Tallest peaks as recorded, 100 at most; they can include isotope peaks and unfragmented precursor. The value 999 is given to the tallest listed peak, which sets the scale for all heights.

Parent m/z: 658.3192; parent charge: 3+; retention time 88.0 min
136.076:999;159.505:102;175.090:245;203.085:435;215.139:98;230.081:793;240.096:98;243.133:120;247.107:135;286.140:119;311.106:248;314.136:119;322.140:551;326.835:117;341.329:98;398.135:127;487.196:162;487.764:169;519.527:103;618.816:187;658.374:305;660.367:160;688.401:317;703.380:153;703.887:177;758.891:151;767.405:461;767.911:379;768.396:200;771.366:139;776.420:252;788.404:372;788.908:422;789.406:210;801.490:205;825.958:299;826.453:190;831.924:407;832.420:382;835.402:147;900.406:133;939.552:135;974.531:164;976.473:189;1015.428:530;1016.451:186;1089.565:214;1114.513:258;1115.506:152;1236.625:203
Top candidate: YM(+15.99)SPELFDSNLDIKER
ID confidence: highly likely
PTMs: oxidation on M2
Chemical formula: C86H133N21O30S
Precursor mass error: +5.6 ppm
Matched intensity: 37%
Protein match: Serine/threonine-protein kinase KSP1 (KSP1, P38691)
Order not shown by the fragments: Y1-M2, P4-L6, S9-L11, D12-K14, E15-R16
Assigned peaks: 136.076 imm. Y; 247.107 b2-CH4SO; 311.106 b2; 314.136 SPE internal; 398.135 b3; 487.764 y8++; 618.816 y10++; 660.367 y5; 788.404 y13++; 788.908 y13++ isotope; 789.406 y13++ 2nd isotope; 831.924 y14++; 832.420 y14++ isotope; 835.402 b14++; 974.531 y8; 1089.565 y9; 1236.625 y10

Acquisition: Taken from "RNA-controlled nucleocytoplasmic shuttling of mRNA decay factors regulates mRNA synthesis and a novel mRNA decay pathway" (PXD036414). Origin (species): Saccharomyces cerevisiae. Sample details: treatment: anti-FLAG pull-down (bait Xrn1-FLAG); extract: SDS-PAGE in-gel tryptic digest. Protein digestion was performed with trypsin. Spectra were recorded on Q Exactive using HCD fragmentation.